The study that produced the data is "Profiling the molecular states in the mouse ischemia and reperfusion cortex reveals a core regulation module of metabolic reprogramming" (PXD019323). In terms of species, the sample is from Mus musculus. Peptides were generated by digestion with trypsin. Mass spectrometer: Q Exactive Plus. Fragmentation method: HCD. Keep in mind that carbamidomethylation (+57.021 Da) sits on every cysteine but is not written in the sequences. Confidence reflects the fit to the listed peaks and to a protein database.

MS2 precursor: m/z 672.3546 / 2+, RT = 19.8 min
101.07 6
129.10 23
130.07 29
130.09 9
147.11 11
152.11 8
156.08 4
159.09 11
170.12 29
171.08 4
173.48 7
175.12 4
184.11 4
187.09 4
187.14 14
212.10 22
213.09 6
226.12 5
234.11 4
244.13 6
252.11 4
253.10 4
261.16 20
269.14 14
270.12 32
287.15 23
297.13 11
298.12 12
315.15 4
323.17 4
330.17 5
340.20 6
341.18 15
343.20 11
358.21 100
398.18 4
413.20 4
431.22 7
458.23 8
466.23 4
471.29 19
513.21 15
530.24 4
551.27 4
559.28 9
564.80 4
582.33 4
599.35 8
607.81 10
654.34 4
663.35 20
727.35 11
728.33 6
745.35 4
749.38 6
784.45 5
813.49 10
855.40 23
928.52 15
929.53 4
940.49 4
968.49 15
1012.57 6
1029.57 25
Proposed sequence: QWTDK(+86.04)QLPNK (90%)
Molecular formula: C60H94N16O19
Calculated monoisotopic mass: 1342.6881 Da
Matched intensity: 69%
Cleavages seen: 8 of 9
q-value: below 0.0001
Measured neutral mass: 1342.695 Da
Peak assignments:
m/z 101.07: a1+
m/z 129.10: y1-H2O+
m/z 130.09: y1-NH3+
m/z 147.11: y1+
m/z 159.09: imm. W
m/z 184.11: internal PN-CO
m/z 212.10: internal PN
m/z 244.13: y2-NH3+
m/z 261.16: y2+
m/z 287.15: a2+
m/z 297.13: b2-H2O+
m/z 298.12: b2-NH3+
m/z 315.15: b2+
m/z 330.17: internal DK(+86.04)
m/z 340.20: y3-H2O+
m/z 341.18: y3-NH3+
m/z 343.20: internal K(+86.04)Q
m/z 358.21: y3+
m/z 398.18: b3-H2O+
m/z 413.20: internal TDK(+86.04)-H2O
m/z 431.22: internal TDK(+86.04)
m/z 458.23: internal DK(+86.04)Q
m/z 471.29: y4+
m/z 513.21: b4-H2O+
m/z 559.28: internal TDK(+86.04)Q
m/z 582.33: y5-NH3+
m/z 599.35: y5+
m/z 663.35: precursor-H2O++
m/z 727.35: b5-H2O+
m/z 728.33: b5-NH3+
m/z 745.35: b5+
m/z 813.49: y6+
m/z 855.40: b6-H2O+
m/z 928.52: y7+
m/z 968.49: b7-H2O+
m/z 1029.57: y8+